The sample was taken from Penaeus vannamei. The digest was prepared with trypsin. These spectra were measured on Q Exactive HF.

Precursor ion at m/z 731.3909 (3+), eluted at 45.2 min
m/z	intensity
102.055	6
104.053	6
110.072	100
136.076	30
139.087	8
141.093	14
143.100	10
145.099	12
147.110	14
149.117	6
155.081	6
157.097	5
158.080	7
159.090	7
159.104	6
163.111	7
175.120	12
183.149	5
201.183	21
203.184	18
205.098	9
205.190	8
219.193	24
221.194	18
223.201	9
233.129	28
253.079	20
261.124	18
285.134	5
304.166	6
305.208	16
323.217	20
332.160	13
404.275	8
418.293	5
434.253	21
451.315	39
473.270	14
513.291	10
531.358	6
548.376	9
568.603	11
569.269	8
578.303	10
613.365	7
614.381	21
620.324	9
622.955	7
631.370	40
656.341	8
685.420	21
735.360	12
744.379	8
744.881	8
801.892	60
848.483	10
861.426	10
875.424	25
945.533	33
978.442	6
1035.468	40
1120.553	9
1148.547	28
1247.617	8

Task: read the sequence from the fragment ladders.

For the precursor at m/z 731.3909 in charge state 3+, the neutral mass is 2191.151 Da.

y ladder (C-terminus first), start = water + proton (19.018):
y1 451.315: +432.297 = K(+304.21)
y2 614.381: +163.066 = Y
y3 685.420: +71.039 = A
y4 848.483: +163.063 = Y
y5 945.533: +97.050 = P
Last y ion to whole peptide (MH+): 1246.63 = an unread stretch

b series, read from the N-terminus, beginning at a proton (1.007):
b1 434.253: +433.246 = E with the terminal +304.21
b2 620.324: +186.071 = W
b3 735.360: +115.036 = D
b5 978.442: +243.082 = a gap consistent with D + Q, or E + N, or G + W
b6 1035.468: +57.026 = G
b7 1148.547: +113.079 = L/I
b8 1247.617: +99.070 = V

These singly charged ions give only part of the sequence: (+304.21)-EWD[243.082 Da]GLVPYAYK(+304.21). L = Leu or Ile.

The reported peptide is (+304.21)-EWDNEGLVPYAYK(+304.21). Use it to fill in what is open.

NE weighs 243.086, for the gap of 243.082.
Total: 2191.141 Da calculated, 2191.151 Da from the precursor.

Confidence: 99%
Explained peaks: {"y1 +K(+304.21)": 451.315, "y2 +Y": 614.381, "y3 +A": 685.420, "y4 +Y": 848.483, "y5 +P": 945.533, "y5^2+": 473.270, "b1 +(+304.21)-E": 434.253, "b2 +W": 620.324, "b3 +D": 735.360, "b5 +NE": 978.442, "b6 +G": 1035.468, "b7 +L": 1148.547, "b8 +V": 1247.617, "a7": 1120.553, "int(PYA)": 332.160, "immonium E": 102.055, "immonium Y": 136.076, "immonium W": 159.090}